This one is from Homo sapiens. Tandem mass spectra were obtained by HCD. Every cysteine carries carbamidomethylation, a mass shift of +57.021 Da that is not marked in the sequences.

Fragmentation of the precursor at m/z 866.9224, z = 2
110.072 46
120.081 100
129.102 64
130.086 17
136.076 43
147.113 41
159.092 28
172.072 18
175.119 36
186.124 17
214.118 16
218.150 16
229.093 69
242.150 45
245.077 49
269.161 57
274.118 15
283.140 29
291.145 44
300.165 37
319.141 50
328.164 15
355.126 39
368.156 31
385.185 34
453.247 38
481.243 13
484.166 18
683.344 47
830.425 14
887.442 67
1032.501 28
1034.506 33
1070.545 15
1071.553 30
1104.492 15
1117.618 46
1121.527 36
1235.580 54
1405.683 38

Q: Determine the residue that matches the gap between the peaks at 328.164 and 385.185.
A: Subtraction gives 57.021, which matches the residue mass of glycine (G) (57.021).

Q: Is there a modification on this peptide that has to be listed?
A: None to report.

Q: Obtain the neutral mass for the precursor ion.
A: 1731.830 Da, calculated as (m/z − 1.00728) × 2.

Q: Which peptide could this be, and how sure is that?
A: GGNVGINSFGFGGSNVHI, very high, 99%

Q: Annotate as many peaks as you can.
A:
y2 269.16
y7 683.34
y8 830.43
y9 887.44
y10 1034.51
y11 1121.53
y12 1235.58
y14 1405.68
b3 229.09
b4 328.16
b5 385.19
y11-NH3 1104.49
b5-NH3 368.16
b6-NH3 481.24
b11-H2O 1032.50
a4 300.17
int(GN) 172.07
int(NV-CO) 186.12
int(NV) 214.12
int(GFGG) 319.14
H immonium 110.07
F immonium 120.08

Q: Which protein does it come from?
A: Fatty acid synthase (FASN, P49327), residues 385 to 402.